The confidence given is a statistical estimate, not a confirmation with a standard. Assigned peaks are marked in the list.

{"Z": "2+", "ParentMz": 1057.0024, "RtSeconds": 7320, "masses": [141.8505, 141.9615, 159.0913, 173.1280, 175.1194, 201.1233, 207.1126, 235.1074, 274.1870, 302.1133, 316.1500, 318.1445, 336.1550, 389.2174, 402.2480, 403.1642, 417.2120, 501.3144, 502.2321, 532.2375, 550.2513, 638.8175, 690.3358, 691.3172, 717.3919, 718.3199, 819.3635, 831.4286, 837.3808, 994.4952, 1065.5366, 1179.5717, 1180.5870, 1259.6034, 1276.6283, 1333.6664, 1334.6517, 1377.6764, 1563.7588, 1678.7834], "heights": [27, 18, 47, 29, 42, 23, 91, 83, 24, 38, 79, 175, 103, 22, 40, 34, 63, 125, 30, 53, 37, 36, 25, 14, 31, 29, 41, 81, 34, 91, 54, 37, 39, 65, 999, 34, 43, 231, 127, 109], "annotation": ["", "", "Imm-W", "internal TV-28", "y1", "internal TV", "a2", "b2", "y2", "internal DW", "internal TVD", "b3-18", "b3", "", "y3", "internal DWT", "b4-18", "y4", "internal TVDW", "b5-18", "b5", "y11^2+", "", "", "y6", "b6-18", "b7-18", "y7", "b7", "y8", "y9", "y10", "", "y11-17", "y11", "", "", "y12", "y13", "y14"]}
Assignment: SFTVDWTPNAYNTDVQVR
Match probability: 0.99
Formula: C94H137N25O31; Calculated mass: 2111.9912 Da; Error: -0.5 ppm; Intensity explained: 93%; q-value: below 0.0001; Protein's organism: Bdellovibrio bacteriovorus; Measured neutral mass: 2111.990 Da; Order not shown by the fragments: S1-F2, T13-D14

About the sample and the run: The sample: organism: Bdellovibrio bacteriovorus; material: cells; extract: whole cell extract; method: Q Exactive, HCD, 120 min gradient. Protease used: trypsin. Peptide fragmentation: HCD.